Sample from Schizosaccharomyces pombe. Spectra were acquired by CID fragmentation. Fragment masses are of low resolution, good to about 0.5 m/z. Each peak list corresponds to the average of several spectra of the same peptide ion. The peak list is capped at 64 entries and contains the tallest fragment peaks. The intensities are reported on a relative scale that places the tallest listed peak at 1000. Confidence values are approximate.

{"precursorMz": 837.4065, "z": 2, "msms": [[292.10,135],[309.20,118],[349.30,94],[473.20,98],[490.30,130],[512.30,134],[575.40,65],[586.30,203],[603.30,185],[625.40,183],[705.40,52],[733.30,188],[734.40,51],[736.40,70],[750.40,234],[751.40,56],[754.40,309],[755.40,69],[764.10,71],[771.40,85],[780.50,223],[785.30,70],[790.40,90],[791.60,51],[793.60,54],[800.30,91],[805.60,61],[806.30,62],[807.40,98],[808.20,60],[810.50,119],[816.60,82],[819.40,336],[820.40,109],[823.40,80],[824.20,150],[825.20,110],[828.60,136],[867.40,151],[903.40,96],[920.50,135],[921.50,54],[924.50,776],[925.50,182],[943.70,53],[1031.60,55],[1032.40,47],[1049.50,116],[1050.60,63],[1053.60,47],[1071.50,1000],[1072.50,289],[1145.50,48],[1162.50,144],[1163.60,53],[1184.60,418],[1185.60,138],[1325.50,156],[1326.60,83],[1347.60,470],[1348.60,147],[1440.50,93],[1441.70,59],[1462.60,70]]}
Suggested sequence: NPDYIFGLELYDSK, 0.99
Elemental formula: C78H112N16O25
Calculated monoisotopic mass: 1672.7985 Da
Intensity explained: 81%
Protein match: Uncharacterized protein C21B10.08c (SPBC21B10.08c, P78833)
Order not shown by the fragments: S13-K14
Annotated peaks: [(309.20, "b(3)-H2O"), (349.30, "y(3)"), (473.20, "b(4)-NH3"), (490.30, "b(4)"), (512.30, "y(4)"), (575.40, "a(5)"), (586.30, "b(5)-NH3"), (603.30, "b(5)"), (625.40, "y(5)"), (733.30, "b(6)-NH3"), (734.40, "b(6)-NH3 iso1"), (736.40, "y(6)-H2O"), (750.40, "b(6)"), (751.40, "b(6) iso1"), (754.40, "y(6)"), (755.40, "y(6) iso1"), (780.50, "y(13)++"), (790.40, "b(7)-NH3"), (791.60, "b(7)-NH3 iso1"), (807.40, "b(7)"), (828.60, "precursor-H2O++"), (867.40, "y(7)"), (903.40, "b(8)-NH3"), (920.50, "b(8)"), (921.50, "b(8) iso1"), (924.50, "y(8)"), (925.50, "y(8) iso1"), (1031.60, "b(9)-H2O"), (1049.50, "b(9)"), (1050.60, "b(9) iso1"), (1053.60, "y(9)-H2O"), (1071.50, "y(9)"), (1072.50, "y(9) iso1"), (1145.50, "b(10)-NH3"), (1162.50, "b(10)"), (1163.60, "b(10) iso1"), (1184.60, "y(10)"), (1185.60, "y(10) iso1"), (1325.50, "b(11)"), (1326.60, "b(11) iso1"), (1347.60, "y(11)"), (1348.60, "y(11) iso1"), (1440.50, "b(12)"), (1441.70, "b(12) iso1"), (1462.60, "y(12)")]